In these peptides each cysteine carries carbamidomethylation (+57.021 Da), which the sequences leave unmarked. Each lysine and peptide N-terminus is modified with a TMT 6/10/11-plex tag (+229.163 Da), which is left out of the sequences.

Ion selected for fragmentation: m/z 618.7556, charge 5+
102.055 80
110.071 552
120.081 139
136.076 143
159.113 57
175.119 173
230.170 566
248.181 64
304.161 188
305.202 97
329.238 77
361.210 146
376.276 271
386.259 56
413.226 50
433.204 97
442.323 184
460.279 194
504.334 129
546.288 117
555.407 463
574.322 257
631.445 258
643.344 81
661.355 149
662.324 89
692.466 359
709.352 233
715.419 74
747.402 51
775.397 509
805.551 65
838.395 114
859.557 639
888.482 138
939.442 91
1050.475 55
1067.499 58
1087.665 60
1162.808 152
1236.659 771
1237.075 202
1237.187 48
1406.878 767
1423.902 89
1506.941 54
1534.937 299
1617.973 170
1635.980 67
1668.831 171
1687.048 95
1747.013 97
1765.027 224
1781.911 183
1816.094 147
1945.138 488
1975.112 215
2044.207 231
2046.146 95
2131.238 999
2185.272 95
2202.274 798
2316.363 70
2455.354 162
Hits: {"MVNSNLASVEELKEIDVEVRK": 0.99}
Modified residues: only the fixed ones
Precursor error: +0.2 ppm
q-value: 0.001
Species: Homo sapiens
Order not fixed by the main ion series: L12-E14, I15-D16, V17-E18, V19-R20
Annotation: 376.28 (y_1), 631.45 (y_3), 859.56 (y_5), 1087.67 (y_7), 1687.05 (y_10), 1816.09 (y_11), 1945.14 (y_12), 2044.21 (y_13), 2131.24 (y_14), 2202.27 (y_15), 361.21 (b_1), 460.28 (b_2), 574.32 (b_3), 661.36 (b_4), 775.40 (b_5), 888.48 (b_6), 643.34 (b_4-H2O), 747.40 (a_5), 715.42 (internal KEID), 102.06 (imm(E)), 230.17 (intact tag)

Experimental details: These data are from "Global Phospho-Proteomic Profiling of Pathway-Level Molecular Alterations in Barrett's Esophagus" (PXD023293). The sample material stems from Homo sapiens. Sample conditions: material: esophageal biopsy; multiplexed: Barrett's esophagus, paired adjacent normal and non-Barrett's control biopsies. Digestion: trypsin. Instrument: Q Exactive HF-X. Fragment peaks have been charge-reduced to 1+ wherever their charge could be determined.